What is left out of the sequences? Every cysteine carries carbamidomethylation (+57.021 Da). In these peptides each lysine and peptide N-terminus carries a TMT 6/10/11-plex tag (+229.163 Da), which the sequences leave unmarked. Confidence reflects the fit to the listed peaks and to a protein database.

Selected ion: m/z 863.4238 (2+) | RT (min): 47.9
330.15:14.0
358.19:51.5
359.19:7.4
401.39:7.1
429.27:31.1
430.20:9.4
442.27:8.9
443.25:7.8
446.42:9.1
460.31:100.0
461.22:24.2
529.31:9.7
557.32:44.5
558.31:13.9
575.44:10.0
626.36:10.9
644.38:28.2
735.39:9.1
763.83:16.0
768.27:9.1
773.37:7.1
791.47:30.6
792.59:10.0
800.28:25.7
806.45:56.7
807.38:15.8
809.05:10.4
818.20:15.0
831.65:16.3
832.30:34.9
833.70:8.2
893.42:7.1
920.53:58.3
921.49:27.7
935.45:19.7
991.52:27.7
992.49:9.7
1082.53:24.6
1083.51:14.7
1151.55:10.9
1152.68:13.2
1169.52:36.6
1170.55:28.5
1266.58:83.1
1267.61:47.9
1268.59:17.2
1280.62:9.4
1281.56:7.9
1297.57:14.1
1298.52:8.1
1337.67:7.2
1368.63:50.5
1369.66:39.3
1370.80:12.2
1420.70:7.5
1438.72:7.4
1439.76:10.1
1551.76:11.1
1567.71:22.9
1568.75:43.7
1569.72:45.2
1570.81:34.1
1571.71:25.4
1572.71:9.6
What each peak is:
460.31  y4
575.44  y5 +D
735.39  y6 +C
806.45  y7 +A
935.45  y8 +E
1082.53  y9 +F
1169.52  y10 +S
1297.57  y11 +Q
1368.63  y12 +A
358.19  b1 +Q
429.27  b2 +A
557.32  b3 +Q
644.38  b4 +S
791.47  b5 +F
920.53  b6 +E
991.52  b7 +A
1151.55  b8 +C
1266.58  b9 +D
1337.67  b10 +A
1438.72  b11 +T
1551.76  b12 +L
442.27  y4-H2O
1280.62  y11-NH3
626.36  b4-H2O
773.37  b5-H2O
1420.70  b11-H2O
330.15  a1
401.39  a2
529.31  a3
430.20  b2 isotope
461.22  y4 isotope
792.59  b5 isotope
807.38  y7 isotope
921.49  b6 isotope
992.49  b7 isotope
1083.51  y9 isotope
1170.55  y10 isotope
1267.61  b9 isotope
1281.56  y11-NH3 isotope
1298.52  y11 isotope
1369.66  y12 isotope
Ranking:
* QAQSFEACDATLR [99%]
Mods: only the fixed ones
Formula: C69[13C]4H117N20[15N]O25S
Backbone bonds with an ion: 12 of 12
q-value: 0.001
Protein: COP9 signalosome complex subunit 4 (PECAL_4P10270, A0A8J2SNR5)
Taxon: Pelagomonas calceolata
Stretches of unproven order: none

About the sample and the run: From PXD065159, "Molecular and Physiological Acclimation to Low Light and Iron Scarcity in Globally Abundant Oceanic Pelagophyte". The sample was obtained from Pelagomonas calceolata. Conditions of this sample: strain: CCMP1756; material: cells; medium: Aquil synthetic seawater; mixed conditions: iron replete, deplete and resupply at high and low light, day and night, plus pooled reference; fraction: 10. The sample was digested using trypsin. MS/MS on LTQ Orbitrap Velos, fragmentation by CID. The fragment scans are low resolution (about ±0.5 m/z).